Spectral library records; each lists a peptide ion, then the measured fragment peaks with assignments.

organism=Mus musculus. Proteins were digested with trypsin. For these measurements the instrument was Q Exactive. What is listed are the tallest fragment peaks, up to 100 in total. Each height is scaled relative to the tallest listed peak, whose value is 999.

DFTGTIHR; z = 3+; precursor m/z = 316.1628
[110.072,120][H immonium] [113.071,70] [120.081,889][F immonium]
[129.102,70] [130.065,70] [131.082,230][int. TG-CO]
[147.112,100] [156.592,90][y2(2+)] [159.077,260][int. TG]
[169.134,70] [172.075,40] [175.085,230]
[175.119,330][y1] [176.107,60] [187.144,60]
[190.086,80] [200.070,50] [213.134,80][y3(2+)]
[217.097,100] [221.128,60] [235.108,999][a2]
[242.112,40] [244.165,50] [254.653,100][y4-H2O(2+)]
[260.197,110] [261.090,90] [263.658,120][y4(2+)]
[266.140,60] [275.146,40] [283.163,130][y5-H2O(2+)]
[284.812,30] [292.169,370][y5(2+)] [295.152,30][y2-NH3]
[298.481,60] [304.485,60] [312.178,470][y2]
[333.687,200][y6-H2O(2+)] [338.678,20] [342.693,210][y6(2+)]
[347.685,60] [371.227,70] [389.238,40]
[407.226,20][y7-H2O(2+)] [425.262,260][y3] [472.322,30]
[520.279,220] [526.310,190][y4] [565.321,40][y5-H2O]
[583.332,260][y5]
Probability correct: 0.99

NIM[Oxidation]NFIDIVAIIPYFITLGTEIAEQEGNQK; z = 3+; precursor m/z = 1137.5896
[261.123,360][int. PY] [375.170,120][b3] [408.192,490][int. PYF]
[446.239,220][y4] [493.281,110] [512.308,110]
[521.277,190][int. IPYF] [538.776,230] [574.295,230]
[604.313,360] [622.325,150][int. PYFIT] [625.392,110]
[630.836,100] [636.282,310][b5] [697.425,100]
[703.336,210][y6] [717.402,190] [735.417,110]
[749.363,160][b6] [832.380,280][y7] [864.389,220][b7]
[903.413,460][y8] [960.445,140][b8-NH3] [977.476,410][b8]
[1008.610,220] [1016.500,280][y9] [1019.510,90][y18(2+)]
[1033.540,90] [1059.520,100][b9-NH3] [1076.550,340][b9]
[1130.560,120][b10-NH3] [1135.600,100] [1145.540,210][y10]
[1147.580,569][b10] [1243.640,100][b11-NH3] [1246.590,280][y11]
[1260.670,330][b11] [1286.600,120] [1303.610,999][y12]
[1305.600,150] [1373.750,200][b12] [1416.690,230][y13]
[1418.710,100] [1517.750,310][y14] [1519.720,120]
[1630.830,150][y15] [2021.010,130] [2039.010,569]
Probability correct: 0.99